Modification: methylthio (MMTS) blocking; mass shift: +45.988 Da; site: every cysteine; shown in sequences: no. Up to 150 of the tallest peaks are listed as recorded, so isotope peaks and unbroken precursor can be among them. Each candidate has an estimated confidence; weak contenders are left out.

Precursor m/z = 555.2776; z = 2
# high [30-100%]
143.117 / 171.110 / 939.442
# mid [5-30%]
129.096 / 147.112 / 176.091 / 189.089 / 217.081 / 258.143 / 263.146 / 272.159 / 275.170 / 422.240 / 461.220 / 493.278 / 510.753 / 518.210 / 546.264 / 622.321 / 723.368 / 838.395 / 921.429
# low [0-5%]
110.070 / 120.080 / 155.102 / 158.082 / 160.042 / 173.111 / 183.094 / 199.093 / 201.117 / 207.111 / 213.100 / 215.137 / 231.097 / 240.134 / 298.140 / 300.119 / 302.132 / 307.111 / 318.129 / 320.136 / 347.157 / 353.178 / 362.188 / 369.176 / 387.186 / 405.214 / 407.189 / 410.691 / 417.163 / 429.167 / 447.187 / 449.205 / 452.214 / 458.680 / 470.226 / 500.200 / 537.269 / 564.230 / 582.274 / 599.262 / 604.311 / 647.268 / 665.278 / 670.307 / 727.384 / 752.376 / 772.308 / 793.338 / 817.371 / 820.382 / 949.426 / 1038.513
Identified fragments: y1 +K = 147.112, y2 +Q = 275.170, y3 +F = 422.240, y4 +A = 493.278, y5 +E = 622.321, y6 +T = 723.368, y6²⁺ = 362.188, y7 +D = 838.395, y8 +T = 939.442, y8²⁺ = 470.226, y9 +V = 1038.513, b2 +AV = 171.110, b3 +T = 272.159, b4 +D = 387.186, y2-NH3 = 258.143, y3-NH3 = 405.214, y5-H2O = 604.311, y6-H2O²⁺ = 353.178, y7-H2O = 820.382, y8-H2O = 921.429, y8-H2O²⁺ = 461.220, y9-H2O²⁺ = 510.753, b4-H2O = 369.176, b6-H2O = 599.262, b7-H2O = 670.307, b8-H2O = 817.371, a2 = 143.117, internal TD-CO = 189.089, internal TD = 217.081, internal TE = 231.097, internal TDT-H2O = 300.119, internal TEA = 302.132, internal TDT = 318.129, internal DTEA = 417.163, internal TEAF = 449.205, immonium F = 120.080
Peptide: AVTDTEAFQK (confidence 99%)
Modified residues: none; Formula: C48H76N12O18; Theoretical neutral mass: 1108.5401 Da; Intensity explained: 77%; Backbone bonds with an ion: 9 of 9; From protein: TPD52 like 1 (HPBE_LOCUS11475, A0A3P8CKQ9); Location: 75-84; Neutral mass: 1108.541 Da

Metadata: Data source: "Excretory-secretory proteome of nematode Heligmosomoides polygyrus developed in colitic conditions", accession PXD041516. Sample: Heligmosomoides polygyrus bakeri. Sample conditions: material: excretory-secretory products; time: L4 stage (6 days post infection). The proteins were cleaved with trypsin. Source instrument: LTQ Orbitrap Elite.